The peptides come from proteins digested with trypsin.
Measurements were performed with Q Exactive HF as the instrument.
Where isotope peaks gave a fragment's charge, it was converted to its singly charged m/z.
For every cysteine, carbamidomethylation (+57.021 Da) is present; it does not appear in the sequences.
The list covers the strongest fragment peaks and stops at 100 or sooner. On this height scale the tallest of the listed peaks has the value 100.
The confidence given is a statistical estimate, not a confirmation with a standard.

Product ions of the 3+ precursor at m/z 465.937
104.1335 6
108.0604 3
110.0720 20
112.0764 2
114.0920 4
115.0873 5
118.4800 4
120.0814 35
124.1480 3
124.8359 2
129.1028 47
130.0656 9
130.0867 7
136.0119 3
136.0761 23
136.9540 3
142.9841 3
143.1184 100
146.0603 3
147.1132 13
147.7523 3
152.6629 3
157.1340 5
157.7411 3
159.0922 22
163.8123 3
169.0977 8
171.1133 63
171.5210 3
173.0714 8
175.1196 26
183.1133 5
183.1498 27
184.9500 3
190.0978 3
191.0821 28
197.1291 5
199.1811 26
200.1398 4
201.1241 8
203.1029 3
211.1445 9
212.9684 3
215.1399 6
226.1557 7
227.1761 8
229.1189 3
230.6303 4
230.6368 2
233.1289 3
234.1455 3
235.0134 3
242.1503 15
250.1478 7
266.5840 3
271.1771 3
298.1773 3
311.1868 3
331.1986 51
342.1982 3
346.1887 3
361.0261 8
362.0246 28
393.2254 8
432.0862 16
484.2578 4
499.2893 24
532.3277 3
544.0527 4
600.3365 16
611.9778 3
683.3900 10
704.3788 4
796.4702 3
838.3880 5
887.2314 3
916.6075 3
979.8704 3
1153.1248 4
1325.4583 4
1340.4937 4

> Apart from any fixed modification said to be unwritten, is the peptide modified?
No, there is none to report.

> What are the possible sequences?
{"KAPLSWLTPAPSK": 0.99}

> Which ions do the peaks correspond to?
  129.10 y1-H2O
  130.09 y1-NH3
  147.11 y1
  159.09 imm. W
  183.11 b2-NH3
  197.13 b4-NH3^2
  200.14 b2
  234.15 y2
  250.15 y5^2
  298.18 internal-PLS
  331.20 y3
  342.20 b6^2
  484.26 internal-PLSW
  499.29 y5
  600.34 y6
  683.39 b6
  796.47 b7

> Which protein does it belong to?
Interferon-stimulated 20 kDa exonuclease-like 2 (Isg20l2, Q3U1G5), residues 95 to 107.

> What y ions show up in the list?
y1, y2, y3, y5 and y6.

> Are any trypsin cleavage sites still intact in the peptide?
Missed sites: 1, after K1.